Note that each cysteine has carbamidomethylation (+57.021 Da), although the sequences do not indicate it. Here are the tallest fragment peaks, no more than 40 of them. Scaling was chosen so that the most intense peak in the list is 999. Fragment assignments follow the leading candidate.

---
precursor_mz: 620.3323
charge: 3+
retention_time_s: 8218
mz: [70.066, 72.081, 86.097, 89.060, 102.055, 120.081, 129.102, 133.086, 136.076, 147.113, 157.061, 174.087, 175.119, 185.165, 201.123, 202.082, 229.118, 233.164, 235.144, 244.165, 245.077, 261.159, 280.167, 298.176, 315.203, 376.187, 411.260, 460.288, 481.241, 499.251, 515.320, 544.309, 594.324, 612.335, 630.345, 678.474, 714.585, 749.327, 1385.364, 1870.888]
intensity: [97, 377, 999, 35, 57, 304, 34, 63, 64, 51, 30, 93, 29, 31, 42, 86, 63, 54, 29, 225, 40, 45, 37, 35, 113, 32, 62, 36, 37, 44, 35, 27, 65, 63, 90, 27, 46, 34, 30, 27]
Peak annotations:
- imm(L/I), 86.097
- imm(F), 120.081
- y(2), 244.165
- y(3), 315.203
- imm(P), 70.066
- a(2), 174.087
- y(6), 630.345
- b(2), 202.082
- b(6)-18, 594.324
- internal ID, 229.118
- b(6), 612.335
- y(4)-17, 411.260
- imm(E), 102.055
- internal IF-28, 233.164
- y(1), 147.113
- internal IF, 261.159
- b(5), 499.251
- internal SI, 201.123
- internal DE, 245.077
- b(5)-18, 481.241
- y(5), 515.320
- y(3)-17, 298.176
- y(1)-18, 129.102
- internal FID, 376.187
Plausible peptides:
  NSPSIIFIDELDSIAPK (confidence 0.99)
Modified residues: none
Molecular formula: C84H135N19O28
Theoretical neutral mass: 1857.9724 Da
Precursor error: +1.4 ppm
Protein's organism: Cryptococcus neoformans
Neutral mass: 1857.975 Da
Order not shown by the fragments: N1-S2, P3-I5, F7-L11, S13-I14

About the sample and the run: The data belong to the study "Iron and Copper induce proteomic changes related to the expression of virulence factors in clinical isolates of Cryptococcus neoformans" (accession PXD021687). The biological source of the sample is Cryptococcus neoformans VNI. Sample details: strain: clinical isolate 2807 (VNI); material: cytoplasmic protein extract of yeast cells; medium: minimal medium. The digest was prepared with trypsin. Spectra from Q Exactive HF.